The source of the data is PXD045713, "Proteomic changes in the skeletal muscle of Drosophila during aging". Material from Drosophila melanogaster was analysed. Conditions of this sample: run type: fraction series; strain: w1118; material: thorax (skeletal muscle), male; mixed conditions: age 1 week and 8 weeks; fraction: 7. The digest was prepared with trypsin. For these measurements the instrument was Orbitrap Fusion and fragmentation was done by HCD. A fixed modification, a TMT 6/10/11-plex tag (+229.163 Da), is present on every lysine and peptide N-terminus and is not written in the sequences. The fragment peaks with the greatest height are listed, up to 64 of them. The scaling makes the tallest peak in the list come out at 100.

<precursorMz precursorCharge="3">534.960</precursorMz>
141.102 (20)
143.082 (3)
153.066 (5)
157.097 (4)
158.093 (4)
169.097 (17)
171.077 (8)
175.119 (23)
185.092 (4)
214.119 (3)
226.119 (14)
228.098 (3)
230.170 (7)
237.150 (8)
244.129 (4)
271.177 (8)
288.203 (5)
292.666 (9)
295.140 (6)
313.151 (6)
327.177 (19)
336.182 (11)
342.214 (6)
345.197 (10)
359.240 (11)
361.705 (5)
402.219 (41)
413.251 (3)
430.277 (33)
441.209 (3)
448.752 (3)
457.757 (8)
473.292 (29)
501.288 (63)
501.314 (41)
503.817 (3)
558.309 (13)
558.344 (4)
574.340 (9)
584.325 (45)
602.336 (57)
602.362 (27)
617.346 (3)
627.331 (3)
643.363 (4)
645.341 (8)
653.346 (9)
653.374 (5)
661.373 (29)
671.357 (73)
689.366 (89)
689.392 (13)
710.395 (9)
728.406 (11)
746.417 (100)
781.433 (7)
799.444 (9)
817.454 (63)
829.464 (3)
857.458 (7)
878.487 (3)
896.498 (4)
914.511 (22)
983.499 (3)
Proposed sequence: DGVTSPAGSTAAALR - 99%
PTMs: only the fixed ones; Calculated monoisotopic mass: 1601.8576 Da; Bond coverage: 14 of 14; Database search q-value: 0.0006; Source protein: Pyrroline-5-carboxylate reductase (P5cr-2, Q9VEJ3); Taxon: Drosophila melanogaster; Measured neutral mass: 1601.858 Da; Order not shown by the fragments: none
Explained peaks: internal-PA-CO = 141.102 | internal-AA = 143.082 | internal-GV = 157.097 | y1-NH3+ = 158.093 | internal-PA = 169.097 | y1+ = 175.119 | internal-SP = 185.092 | internal-AAA = 214.119 | internal-PAG = 226.119 | tag ion = 230.170 | internal-TAA = 244.129 | y2-NH3+ = 271.177 | y2+ = 288.203 | internal-SPAG = 313.151 | y3-NH3+ = 342.214 | b1+ = 345.197 | y3+ = 359.240 | b2+ = 402.219 | y4-NH3+ = 413.251 | y4+ = 430.277 | y10-H2O++ = 448.752 | y10++ = 457.757 | a3+ = 473.292 | b3+ = 501.288 | y5+ = 501.314 | a4+ = 574.340 | b4-H2O+ = 584.325 | b4+ = 602.336 | y6+ = 602.362 | a5+ = 661.373 | b5-H2O+ = 671.357 | b5+ = 689.366 | y7+ = 689.392 | y8-H2O+ = 728.406 | y8+ = 746.417 | y9-H2O+ = 799.444 | y9+ = 817.454 | a7+ = 829.464 | b7+ = 857.458 | y10-H2O+ = 896.498 | y10+ = 914.511 | b9-H2O+ = 983.499